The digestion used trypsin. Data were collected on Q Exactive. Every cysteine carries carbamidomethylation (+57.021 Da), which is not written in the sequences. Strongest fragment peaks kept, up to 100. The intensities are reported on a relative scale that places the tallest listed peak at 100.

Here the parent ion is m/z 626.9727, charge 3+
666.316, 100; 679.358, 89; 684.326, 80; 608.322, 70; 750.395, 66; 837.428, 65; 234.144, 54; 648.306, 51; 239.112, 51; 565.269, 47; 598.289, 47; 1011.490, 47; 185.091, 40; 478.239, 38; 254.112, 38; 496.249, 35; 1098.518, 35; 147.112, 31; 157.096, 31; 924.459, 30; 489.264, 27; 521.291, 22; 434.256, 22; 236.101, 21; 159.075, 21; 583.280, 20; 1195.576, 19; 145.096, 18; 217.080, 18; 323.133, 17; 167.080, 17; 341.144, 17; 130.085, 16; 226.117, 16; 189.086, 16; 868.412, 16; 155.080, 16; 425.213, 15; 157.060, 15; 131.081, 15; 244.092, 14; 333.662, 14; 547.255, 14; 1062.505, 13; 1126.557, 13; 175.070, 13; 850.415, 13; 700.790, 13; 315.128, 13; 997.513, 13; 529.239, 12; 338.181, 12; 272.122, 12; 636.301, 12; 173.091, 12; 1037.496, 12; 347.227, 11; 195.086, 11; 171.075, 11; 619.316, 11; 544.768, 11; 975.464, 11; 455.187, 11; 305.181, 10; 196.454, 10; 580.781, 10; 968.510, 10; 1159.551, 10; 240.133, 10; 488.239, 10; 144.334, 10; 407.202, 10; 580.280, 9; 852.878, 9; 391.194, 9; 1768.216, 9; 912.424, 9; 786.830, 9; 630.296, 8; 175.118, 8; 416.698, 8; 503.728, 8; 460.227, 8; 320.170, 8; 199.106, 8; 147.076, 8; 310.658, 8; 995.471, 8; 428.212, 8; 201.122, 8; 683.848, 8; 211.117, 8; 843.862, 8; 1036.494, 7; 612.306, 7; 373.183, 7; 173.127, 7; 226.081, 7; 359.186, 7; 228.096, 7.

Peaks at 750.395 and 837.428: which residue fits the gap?
The observed gap, 87.033, agrees with the residue mass of serine (S), 87.032.

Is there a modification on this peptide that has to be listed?
Negative.

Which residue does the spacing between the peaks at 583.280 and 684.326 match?
Subtraction gives 101.046, which matches the residue mass of threonine (T) (101.048).

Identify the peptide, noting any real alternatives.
{"HTVSASTPSSSSAASSSISK": 0.99}

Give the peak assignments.
130.085 y1-NH3
131.081 int(SA-CO)
147.076 int(SS-CO)
147.112 y1
157.060 int(SS-H2O)
157.096 int(PS-CO)
159.075 int(SA)
167.080 int(PS-H2O)
171.075 int(ST-H2O)
173.127 int(TV-CO)
175.070 int(SS)
185.091 int(PS)
189.086 int(ST)
199.106 int(TP)
201.122 int(TV)
211.117 a2
234.144 y2
239.112 b2
254.112 int(PSS-H2O)
272.122 int(PSS)
320.170 b3-H2O
333.662 b7-H2O^2
338.181 b3
347.227 y3
391.194 b8^2
407.202 b4-H2O
425.213 b4
434.256 y4
478.239 b5-H2O
496.249 b5
521.291 y5
565.269 b6-H2O
583.280 b6
598.289 y13^2
608.322 y6
666.316 b7-H2O
679.358 y7
684.326 b7
750.395 y8
837.428 y9
868.412 b9
924.459 y10
1011.490 y11
1098.518 y12
1195.576 y13